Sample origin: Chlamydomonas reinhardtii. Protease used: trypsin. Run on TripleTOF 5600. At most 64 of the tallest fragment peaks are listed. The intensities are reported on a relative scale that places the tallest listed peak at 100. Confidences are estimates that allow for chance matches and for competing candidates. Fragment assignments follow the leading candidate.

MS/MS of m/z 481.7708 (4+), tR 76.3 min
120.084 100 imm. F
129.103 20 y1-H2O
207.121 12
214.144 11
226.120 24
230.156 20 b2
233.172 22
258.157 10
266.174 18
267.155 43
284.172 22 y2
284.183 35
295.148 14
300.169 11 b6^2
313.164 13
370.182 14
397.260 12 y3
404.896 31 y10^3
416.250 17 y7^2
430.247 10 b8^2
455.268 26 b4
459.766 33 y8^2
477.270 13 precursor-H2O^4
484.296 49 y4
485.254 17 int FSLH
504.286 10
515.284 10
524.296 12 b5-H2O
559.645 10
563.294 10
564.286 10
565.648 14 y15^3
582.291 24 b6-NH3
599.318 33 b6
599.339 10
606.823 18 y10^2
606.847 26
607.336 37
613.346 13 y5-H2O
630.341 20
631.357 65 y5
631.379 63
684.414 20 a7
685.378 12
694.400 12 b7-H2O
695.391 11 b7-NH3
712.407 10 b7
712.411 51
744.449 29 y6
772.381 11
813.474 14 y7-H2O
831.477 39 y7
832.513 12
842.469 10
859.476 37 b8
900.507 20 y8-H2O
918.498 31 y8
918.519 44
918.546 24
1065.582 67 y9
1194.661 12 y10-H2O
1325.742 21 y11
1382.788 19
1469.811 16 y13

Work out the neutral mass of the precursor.
The neutral mass is 1923.054 Da, from (m/z − 1.00728) × 4.

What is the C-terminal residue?
Lysine (K)

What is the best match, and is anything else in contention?
TKPQSGLFFSSLFSLHK
How sure: very strong, 99%
Other candidates: none in contention

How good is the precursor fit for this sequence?
The m/z calculates to 481.7636, so the error is +14.9 ppm.

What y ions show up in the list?
y2, y3, y4, y5, y6, y7, y8, y9, y10, y11, y13 and y15.

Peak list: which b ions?
b2, b4, b6, b7 and b8.